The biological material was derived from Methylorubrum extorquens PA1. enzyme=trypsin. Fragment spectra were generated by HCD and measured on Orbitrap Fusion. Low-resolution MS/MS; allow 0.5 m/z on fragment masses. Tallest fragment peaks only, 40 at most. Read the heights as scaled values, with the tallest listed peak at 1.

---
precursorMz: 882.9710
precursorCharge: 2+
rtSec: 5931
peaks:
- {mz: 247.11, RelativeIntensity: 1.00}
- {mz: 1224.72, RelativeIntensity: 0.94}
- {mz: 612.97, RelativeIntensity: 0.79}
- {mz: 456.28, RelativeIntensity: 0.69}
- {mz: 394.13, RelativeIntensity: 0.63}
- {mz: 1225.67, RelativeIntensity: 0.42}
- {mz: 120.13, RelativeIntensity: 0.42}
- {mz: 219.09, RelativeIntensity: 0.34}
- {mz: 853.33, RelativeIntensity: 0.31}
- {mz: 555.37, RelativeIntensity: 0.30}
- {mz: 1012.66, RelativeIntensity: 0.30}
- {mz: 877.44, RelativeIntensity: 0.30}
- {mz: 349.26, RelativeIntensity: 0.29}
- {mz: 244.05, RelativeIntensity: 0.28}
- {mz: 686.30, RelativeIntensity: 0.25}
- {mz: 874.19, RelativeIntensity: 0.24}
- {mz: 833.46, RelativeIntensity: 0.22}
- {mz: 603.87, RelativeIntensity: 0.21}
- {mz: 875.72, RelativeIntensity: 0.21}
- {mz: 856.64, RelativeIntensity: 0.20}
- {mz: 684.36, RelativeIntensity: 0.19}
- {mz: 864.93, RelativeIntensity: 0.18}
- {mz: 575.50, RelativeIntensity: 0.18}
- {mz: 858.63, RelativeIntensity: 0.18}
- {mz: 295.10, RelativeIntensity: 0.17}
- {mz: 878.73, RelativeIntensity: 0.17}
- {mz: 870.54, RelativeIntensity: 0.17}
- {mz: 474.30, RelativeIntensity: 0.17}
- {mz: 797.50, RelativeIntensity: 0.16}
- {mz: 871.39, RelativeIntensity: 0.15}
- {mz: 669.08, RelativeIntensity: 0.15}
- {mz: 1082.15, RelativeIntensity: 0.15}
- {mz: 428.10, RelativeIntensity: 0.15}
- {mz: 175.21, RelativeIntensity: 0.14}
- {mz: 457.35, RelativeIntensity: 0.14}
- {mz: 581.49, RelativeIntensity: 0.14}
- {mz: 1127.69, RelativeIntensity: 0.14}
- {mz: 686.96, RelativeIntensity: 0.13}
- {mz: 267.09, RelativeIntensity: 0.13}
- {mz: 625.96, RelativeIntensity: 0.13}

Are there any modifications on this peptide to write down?
No, none.

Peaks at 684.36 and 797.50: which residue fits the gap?
That is a gap of 113.14, so it matches leucine or isoleucine (L/I) (residue mass 113.08).

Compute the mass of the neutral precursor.
M = (m/z − 1.00728) × 2 = 1763.927 Da.

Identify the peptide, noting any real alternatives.
VFFFPDSQLEVPLAR
Chance of being right: 0.99
Other candidates: -

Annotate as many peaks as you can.
120.13 → imm(F)
175.21 → y1
219.09 → a2
247.11 → b2
394.13 → b3
456.28 → y4
457.35 → y4 M+1
555.37 → y5
603.87 → y11-H2O²⁺
612.97 → y11²⁺
684.36 → y6
686.30 → y12²⁺
797.50 → y7
833.46 → y14²⁺
874.19 → p-H2O²⁺
1012.66 → y9
1127.69 → y10
1224.72 → y11
1225.67 → y11 M+1

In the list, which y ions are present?
y1, y4, y5, y6, y7, y9, y10, y11, y12 and y14.

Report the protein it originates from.
Light-independent protochlorophyllide reductase subunit N (bchN, A0A2N9AHZ2), residues 298 to 312.

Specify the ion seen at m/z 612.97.
The signal at m/z 612.97 corresponds to y11²⁺, namely the last 11 residues (PDSQLEVPLAR), charge 2+.

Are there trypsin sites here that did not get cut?
Zero.